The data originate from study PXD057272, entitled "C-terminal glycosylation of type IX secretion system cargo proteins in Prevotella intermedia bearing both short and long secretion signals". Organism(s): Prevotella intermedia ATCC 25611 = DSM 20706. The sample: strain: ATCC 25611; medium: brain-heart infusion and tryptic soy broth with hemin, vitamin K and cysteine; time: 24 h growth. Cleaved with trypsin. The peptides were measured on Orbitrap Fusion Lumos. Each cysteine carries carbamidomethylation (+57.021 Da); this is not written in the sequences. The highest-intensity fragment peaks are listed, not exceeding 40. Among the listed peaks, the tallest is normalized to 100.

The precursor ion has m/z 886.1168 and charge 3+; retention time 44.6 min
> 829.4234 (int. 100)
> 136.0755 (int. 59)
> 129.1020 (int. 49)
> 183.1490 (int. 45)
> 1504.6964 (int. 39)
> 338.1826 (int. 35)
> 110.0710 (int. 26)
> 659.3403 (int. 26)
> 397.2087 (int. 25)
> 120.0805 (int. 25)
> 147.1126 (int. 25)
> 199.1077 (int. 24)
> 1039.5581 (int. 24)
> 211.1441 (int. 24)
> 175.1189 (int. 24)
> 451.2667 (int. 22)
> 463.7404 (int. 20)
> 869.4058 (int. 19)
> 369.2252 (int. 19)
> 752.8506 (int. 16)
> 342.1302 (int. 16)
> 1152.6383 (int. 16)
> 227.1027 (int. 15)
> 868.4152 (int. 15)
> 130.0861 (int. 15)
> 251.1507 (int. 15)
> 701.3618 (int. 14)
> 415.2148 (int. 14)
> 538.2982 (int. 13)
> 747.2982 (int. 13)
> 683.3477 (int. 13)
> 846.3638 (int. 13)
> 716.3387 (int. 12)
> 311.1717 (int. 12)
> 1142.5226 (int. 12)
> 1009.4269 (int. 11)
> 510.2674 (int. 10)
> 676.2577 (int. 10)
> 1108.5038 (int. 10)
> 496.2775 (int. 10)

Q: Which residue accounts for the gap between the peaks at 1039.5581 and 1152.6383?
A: Peak-to-peak difference 113.0802; matches leucine or isoleucine (L/I), residue mass 113.0841.

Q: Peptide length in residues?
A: It contains 23 residues.

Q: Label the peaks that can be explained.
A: 147.11 = y1 +K, 397.21 = y3 +SY, 199.11 = y3 2+, 496.28 = y4 +V, 659.34 = y5 +Y, 1504.70 = y13, 752.85 = y13 2+, 338.18 = b3 +LSH, 451.27 = b4 +I, 538.30 = b5 +S, 701.36 = b6 +Y, 829.42 = b7 +Q, 415.21 = b7 2+, 463.74 = b8 2+ +P, 1039.56 = b9 +I, 1152.64 = b10 +I, 129.10 = y1-H2O, 130.09 = y1-NH3, 683.35 = b6-H2O, 183.15 = int. PI-CO, 211.14 = int. PI, 227.10 = int. PE, 251.15 = int. HI, 342.13 = int. PED, 676.26 = int. PEDGNY, 110.07 = imm(H), 136.08 = imm(Y)

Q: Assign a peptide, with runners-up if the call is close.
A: LSHISYQPIIPEDGNYAVYVSYK
Estimated probability: 0.99

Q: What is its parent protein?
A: Xanthan lyase (CTM58_03835, A0A2M8TTQ0), residues 184 to 206; number of other genes with the same peptide: 11.

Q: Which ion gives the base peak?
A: It is b7 at m/z 829.4234: the first 7 residues (LSHISYQ), charge 1+.